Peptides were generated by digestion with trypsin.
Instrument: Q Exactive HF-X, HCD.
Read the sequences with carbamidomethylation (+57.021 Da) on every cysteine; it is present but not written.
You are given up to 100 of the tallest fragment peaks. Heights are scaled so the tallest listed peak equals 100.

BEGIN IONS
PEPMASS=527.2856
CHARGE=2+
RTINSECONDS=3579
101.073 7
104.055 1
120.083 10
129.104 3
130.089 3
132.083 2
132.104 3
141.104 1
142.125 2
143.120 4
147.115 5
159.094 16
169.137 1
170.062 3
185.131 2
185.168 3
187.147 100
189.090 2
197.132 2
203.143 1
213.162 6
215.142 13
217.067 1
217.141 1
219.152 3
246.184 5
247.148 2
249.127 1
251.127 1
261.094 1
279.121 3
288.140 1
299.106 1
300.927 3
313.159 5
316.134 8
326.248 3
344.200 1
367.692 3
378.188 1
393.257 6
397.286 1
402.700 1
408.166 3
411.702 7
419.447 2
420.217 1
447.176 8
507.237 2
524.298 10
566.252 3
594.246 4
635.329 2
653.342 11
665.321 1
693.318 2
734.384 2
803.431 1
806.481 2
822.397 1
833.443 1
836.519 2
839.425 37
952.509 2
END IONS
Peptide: TLWEMFVK - 0.99
Formula: C51H76N10O12S | Calculated monoisotopic mass: 1052.5365 Da | Precursor error: +19.1 ppm | Share of listed intensity explained: 78% | Bond coverage: 7 of 7 | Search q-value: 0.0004 | Species: Brochothrix thermosphacta | Residues the ladder does not order: none
Ions assigned:
mz,ion
104.055,Imm-M
120.083,Imm-F
129.104,y_1-H2O+
130.089,y_1-NH3+
147.115,y_1+
159.094,Imm-W
187.147,a_2+
197.132,b_2-H2O+
215.142,b_2+
219.152,internal FV-CO
246.184,y_2+
247.148,internal FV
251.127,internal MF-CO
261.094,internal EM
279.121,internal MF
288.140,internal WE-CO
316.134,internal WE
378.188,internal MFV
393.257,y_3+
408.166,internal EMF
411.702,y_6-NH3++
420.217,y_6++
447.176,internal WEM
507.237,internal EMFV
524.298,y_4+
594.246,internal WEMF
635.329,y_5-H2O+
653.342,y_5+
822.397,y_6-NH3+
839.425,y_6+
952.509,y_7+